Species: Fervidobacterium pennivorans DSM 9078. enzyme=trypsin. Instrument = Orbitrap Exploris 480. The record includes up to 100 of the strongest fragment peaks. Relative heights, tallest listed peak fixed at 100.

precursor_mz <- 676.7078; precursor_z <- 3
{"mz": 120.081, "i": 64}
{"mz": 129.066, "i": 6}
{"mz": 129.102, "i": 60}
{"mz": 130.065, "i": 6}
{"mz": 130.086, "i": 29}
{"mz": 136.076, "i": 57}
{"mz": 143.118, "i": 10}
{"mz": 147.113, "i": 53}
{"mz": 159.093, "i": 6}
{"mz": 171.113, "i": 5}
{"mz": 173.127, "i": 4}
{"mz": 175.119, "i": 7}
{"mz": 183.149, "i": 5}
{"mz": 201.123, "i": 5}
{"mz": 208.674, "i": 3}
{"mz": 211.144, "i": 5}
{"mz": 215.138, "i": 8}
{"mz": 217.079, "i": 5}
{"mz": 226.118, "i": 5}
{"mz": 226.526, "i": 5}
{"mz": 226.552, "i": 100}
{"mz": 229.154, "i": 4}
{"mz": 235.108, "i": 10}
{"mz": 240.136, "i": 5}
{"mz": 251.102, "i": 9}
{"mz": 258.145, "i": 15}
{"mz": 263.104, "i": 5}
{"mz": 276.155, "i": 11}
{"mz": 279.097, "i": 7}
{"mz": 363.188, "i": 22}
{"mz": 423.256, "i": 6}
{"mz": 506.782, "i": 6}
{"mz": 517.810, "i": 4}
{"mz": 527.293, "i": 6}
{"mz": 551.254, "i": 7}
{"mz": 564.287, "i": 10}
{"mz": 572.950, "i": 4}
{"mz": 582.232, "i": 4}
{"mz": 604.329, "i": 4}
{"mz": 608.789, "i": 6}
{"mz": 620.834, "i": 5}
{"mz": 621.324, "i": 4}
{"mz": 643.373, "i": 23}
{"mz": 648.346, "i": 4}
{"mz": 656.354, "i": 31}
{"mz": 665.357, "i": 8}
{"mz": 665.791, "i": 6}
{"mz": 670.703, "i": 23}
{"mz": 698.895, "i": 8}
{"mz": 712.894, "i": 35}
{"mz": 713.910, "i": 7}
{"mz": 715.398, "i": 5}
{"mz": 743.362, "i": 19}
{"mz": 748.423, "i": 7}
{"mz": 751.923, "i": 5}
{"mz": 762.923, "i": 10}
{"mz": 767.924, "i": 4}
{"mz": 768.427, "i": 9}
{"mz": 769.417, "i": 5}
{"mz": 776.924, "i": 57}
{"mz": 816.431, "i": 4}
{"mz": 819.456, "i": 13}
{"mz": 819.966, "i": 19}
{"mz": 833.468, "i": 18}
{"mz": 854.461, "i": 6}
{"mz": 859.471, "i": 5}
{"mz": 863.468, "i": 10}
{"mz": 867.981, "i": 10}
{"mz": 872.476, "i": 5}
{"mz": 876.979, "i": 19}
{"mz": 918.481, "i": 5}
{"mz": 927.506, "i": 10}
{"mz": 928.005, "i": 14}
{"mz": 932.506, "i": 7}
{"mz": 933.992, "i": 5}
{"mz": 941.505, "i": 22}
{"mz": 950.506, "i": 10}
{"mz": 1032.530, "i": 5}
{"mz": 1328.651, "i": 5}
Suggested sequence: QRLESELRDLALQISEK
Chance of being right: 99%
Molecular formula: C86H150N26O30 | Theoretical neutral mass: 2027.1011 Da | Intensity explained: 50% | Cleavages seen: 12 of 16 | Measured neutral mass: 2027.102 Da | Order taken from the database: Q1-R2, L3-E4, S5-E6, L7-R8
Matched peaks: 129.10 y1-H2O, 776.92 b13++, 147.11 y1, 712.89 b12++, 656.35 b11++, 130.09 y1-NH3, 670.70 parent-H2O+++, 643.37 y11++, 941.51 b16++, 363.19 y3, 876.98 b15++, 743.36 b6, 833.47 b14++, 258.15 y2-H2O, 276.16 y2, 863.47 y15-H2O++, 867.98 b15-H2O++, 564.29 b9++, 698.90 y12-H2O++, 932.51 b16-H2O++, 527.29 b4, 506.78 b8++, 872.48 y15++, 620.83 b10++, 217.08 internal ES, 201.12 internal IS, 767.92 b13-H2O++, 173.13 internal IS-CO, 604.33 y5